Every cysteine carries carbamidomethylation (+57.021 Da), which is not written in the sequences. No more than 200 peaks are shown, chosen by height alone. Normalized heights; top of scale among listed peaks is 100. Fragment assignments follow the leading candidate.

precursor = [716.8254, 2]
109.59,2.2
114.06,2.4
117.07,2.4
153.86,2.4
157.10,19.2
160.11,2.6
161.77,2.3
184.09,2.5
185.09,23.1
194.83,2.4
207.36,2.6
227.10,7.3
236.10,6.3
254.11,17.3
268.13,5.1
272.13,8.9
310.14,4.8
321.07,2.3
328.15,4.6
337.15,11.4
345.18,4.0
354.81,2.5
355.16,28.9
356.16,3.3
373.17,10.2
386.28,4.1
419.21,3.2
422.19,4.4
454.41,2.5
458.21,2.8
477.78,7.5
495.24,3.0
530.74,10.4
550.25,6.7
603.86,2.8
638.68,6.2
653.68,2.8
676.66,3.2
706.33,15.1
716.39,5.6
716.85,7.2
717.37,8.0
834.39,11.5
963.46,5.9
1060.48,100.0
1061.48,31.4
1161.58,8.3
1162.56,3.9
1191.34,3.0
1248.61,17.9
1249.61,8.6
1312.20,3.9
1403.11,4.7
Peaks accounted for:
422.19 y3
550.25 y4
706.33 y6
834.39 y7
1060.48 y9
530.74 y9(2+)
185.09 b2
272.13 b3
373.17 b4
254.11 b3-18
355.16 b4-18
157.10 a2
345.18 a4
227.10 int(PE)
356.16 b4-18+i
1061.48 y9+i
Best hit: SPSTPEQGVQRSC - 99%
PTMs: only the fixed ones
Formula: C56H93N19O23S
Share of listed intensity explained: 63%
Protein match: Protein Aster-B (GRAMD1B, Q3KR37)
Position in protein: 53-65
Organism: Homo sapiens
Precursor neutral mass: 1431.636 Da
Stretches of unproven order: S1-P2, P5-E6, G8-V9, R11-C13

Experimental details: Species: Homo sapiens. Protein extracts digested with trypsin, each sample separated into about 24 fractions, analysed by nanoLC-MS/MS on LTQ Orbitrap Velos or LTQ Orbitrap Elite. Fragmentation method: HCD.